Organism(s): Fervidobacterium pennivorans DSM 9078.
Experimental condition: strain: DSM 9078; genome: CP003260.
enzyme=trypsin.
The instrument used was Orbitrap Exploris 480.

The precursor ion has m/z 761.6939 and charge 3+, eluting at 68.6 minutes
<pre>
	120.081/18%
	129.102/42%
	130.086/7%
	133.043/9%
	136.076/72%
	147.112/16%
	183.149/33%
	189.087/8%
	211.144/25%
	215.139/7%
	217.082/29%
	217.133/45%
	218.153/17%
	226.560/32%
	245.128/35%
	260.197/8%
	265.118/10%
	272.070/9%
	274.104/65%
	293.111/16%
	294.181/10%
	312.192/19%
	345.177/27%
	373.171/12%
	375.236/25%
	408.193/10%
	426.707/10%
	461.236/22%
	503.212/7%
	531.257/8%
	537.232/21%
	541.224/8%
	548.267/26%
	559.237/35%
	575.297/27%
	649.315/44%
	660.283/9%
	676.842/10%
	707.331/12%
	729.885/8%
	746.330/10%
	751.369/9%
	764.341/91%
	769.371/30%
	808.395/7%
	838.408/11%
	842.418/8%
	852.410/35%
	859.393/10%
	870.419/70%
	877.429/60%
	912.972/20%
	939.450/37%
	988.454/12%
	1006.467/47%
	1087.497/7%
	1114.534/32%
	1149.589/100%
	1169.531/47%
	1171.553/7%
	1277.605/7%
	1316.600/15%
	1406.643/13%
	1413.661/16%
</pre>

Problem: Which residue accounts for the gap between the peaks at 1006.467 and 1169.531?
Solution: Between the peaks lies a gap of 163.064, matching tyrosine (Y), for which the residue mass is 163.063.

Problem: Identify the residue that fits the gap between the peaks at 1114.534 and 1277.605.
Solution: The spacing of 163.071 matches tyrosine (Y), whose residue mass is 163.063.

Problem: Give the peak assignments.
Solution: 147.112 (y1) | 218.153 (y2) | 461.236 (y5) | 548.267 (y6) | 649.315 (y7) | 764.341 (y8) | 877.429 (y9) | 1006.467 (y10) | 1169.531 (y11) | 1316.600 (y12) | 1413.661 (y13) | 707.331 (y13²⁺) | 373.171 (b3) | 559.237 (b5) | 769.371 (b7) | 870.419 (b8) | 1114.534 (b10) | 1277.605 (b11) | 1406.643 (b12) | 129.102 (y1-H2O) | 130.086 (y1-NH3) | 746.330 (y8-H2O) | 988.454 (y10-H2O) | 541.224 (b5-H2O) | 751.369 (b7-H2O) | 852.410 (b8-H2O) | 426.707 (b8-H2O²⁺) | 859.393 (b15-H2O²⁺) | 345.177 (a3) | 183.149 (internal-PL-CO) | 189.087 (internal-TS) | 211.144 (internal-PL) | 215.139 (internal-LT) | 217.082 (internal-DT) | 217.133 (internal-PF-CO) | 245.128 (internal-PF) | 265.118 (internal-YE-CO) | 293.111 (internal-YE) | 294.181 (internal-PLT-H2O) | 312.192 (internal-PLT) | 408.193 (internal-PFY) | 537.232 (internal-PFYE) | 120.081 (F immonium) | 136.076 (Y immonium)

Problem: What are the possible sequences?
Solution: {"KEDGEPLTPFYEIDTSGGEAK": "high"}